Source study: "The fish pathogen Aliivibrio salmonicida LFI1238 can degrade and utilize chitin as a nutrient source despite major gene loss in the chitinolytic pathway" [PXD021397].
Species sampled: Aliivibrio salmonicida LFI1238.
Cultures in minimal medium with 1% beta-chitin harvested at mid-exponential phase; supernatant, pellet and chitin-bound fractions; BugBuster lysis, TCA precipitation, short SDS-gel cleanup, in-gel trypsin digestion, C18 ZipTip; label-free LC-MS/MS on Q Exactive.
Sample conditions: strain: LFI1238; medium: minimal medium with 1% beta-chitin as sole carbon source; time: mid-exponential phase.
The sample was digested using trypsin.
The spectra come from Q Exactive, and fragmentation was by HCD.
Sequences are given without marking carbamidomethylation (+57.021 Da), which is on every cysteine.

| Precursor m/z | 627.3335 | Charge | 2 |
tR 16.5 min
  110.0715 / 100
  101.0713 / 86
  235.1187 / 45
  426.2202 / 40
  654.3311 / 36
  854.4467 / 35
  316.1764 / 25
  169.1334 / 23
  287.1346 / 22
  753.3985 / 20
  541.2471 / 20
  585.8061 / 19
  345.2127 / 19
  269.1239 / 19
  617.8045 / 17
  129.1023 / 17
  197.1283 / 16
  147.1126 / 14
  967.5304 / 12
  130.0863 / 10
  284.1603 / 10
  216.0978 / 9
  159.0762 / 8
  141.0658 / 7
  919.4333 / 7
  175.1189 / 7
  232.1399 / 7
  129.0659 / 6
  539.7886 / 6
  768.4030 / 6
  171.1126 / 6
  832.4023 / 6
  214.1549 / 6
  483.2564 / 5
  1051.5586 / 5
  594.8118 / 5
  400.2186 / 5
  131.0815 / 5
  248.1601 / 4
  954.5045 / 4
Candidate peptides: {"ASQLTVIDGHGR": 0.99}
Precursor mass error: +0.0 ppm
Bond coverage: 9 of 11
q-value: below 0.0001
Precursor neutral mass: 1252.652 Da
Residues the ladder does not order: A1-S2, G9-H10
What each peak is: 101.0713 [imm Q], 110.0715 [imm H], 131.0815 [a2], 141.0658 [b2-H2O], 159.0762 [b2], 175.1189 [y1], 216.0978 [int(SQ)], 232.1399 [y2], 269.1239 [b3-H2O], 287.1346 [b3], 400.2186 [b4], 426.2202 [y4], 483.2564 [b5-H2O], 539.7886 [y10-NH3++], 541.2471 [y5], 654.3311 [y6], 753.3985 [y7], 854.4467 [y8], 967.5304 [y9]